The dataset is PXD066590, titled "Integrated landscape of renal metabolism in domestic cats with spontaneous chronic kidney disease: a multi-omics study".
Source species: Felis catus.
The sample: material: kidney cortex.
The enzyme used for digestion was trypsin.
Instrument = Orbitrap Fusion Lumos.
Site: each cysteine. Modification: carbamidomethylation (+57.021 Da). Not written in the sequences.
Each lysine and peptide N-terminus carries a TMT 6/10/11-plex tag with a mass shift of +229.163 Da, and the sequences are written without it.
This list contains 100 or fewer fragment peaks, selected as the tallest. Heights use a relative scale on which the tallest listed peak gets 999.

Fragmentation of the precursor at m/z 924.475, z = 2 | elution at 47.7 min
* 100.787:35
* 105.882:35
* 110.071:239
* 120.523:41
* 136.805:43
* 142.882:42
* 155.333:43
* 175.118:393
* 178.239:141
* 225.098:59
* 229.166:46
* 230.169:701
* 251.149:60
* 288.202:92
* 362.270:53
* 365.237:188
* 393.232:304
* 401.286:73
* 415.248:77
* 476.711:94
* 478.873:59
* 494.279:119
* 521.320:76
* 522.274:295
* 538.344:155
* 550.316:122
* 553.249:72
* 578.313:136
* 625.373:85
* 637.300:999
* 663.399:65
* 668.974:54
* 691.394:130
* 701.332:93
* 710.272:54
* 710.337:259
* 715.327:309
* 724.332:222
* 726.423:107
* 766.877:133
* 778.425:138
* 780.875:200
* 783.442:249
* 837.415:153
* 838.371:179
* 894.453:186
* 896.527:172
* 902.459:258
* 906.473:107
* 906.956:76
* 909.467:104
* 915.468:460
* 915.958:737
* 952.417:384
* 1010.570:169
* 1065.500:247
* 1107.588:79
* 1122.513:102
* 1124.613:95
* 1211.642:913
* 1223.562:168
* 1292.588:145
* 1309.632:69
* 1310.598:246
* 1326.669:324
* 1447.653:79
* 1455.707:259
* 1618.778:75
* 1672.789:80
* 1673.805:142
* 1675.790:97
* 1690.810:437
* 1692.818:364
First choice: YEDSNNLGTSHLLR 99%
Mods: only the fixed ones; Formula: C76[13C]4H127N22[15N]O27; Calculated mass: 1846.9376 Da; Bond coverage: 13 of 13; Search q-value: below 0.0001; Protein: Ubiquinol-cytochrome c reductase core protein 2 (UQCRC2, A0ABI7YQ76); Protein positions: 71-84; Neutral mass: 1846.935 Da
Ion assignments: 110.07: imm(H), 175.12: y1, 225.10: int SH, 230.17: whole tag, 251.15: int HL, 288.20: y2, 365.24: a1, 393.23: b1, 401.29: y3, 494.28: a2, 521.32: y4-NH3, 522.27: b2, 538.34: y4, 625.37: y5, 637.30: b3, 715.33: b11-H2O²⁺, 724.33: b4, 726.42: y6, 780.88: b12²⁺, 783.44: y7, 837.42: b13²⁺, 838.37: b5, 896.53: y8, 915.47: prec-H2O²⁺, 915.96: prec-NH3²⁺, 952.42: b6, 1010.57: y9, 1065.50: b7, 1107.59: y10-NH3, 1122.51: b8, 1124.61: y10, 1211.64: y11, 1223.56: b9, 1292.59: b10-H2O, 1309.63: y12-NH3, 1310.60: b10, 1326.67: y12, 1447.65: b11, 1455.71: y13